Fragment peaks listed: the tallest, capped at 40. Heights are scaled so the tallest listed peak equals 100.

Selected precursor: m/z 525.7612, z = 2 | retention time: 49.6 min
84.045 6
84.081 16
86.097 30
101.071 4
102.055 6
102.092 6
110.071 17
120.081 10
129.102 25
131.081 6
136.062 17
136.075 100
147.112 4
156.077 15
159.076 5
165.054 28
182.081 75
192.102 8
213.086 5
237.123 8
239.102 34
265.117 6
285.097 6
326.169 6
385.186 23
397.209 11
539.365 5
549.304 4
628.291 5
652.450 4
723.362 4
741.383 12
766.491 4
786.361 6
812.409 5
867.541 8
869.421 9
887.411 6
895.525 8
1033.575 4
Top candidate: ASEKPDLAGY
P(correct): 0.99
Close rivals: none
Formula: C46H71N11O17; Monoisotopic mass: 1049.5029 Da; Precursor mass error: +4.7 ppm; Intensity explained: 58%; Taxon: Homo sapiens; Measured neutral mass: 1049.508 Da; Order not shown by the fragments: A1-S2, E3-D6
Identified fragments: Imm-Y (136.075); y1 (182.081); y2 (239.102); Imm-L/I (86.097); Imm-K-NH3 (84.081); b7 (741.383); internal-PDLA (397.209); Imm-E-H2O (84.045); Imm-E (102.055); a2 (131.081); internal-PDL (326.169); b8 (812.409); b2 (159.076); b6 (628.291); internal-PD (213.086); b7-H2O (723.362)

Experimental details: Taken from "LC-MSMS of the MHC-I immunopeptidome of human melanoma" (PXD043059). The sample analysed here came from Homo sapiens. The study maps the MHC class I immunopeptidome of human melanoma to identify tumor antigens for immunotherapy. HLA class I-bound peptides were immunopurified and sequenced by LC-MS/MS, and the peptides were identified against sample-specific databases built from RNA-sequencing. The deposited runs come from several melanoma samples (cell lines or tumor tissues), each injected once or twice, with no treatment groups. The sample: extract: MHC class I immunoprecipitated peptides. The peptides were analyzed without enzymatic digestion. Mass spectrometer used: orbitrap.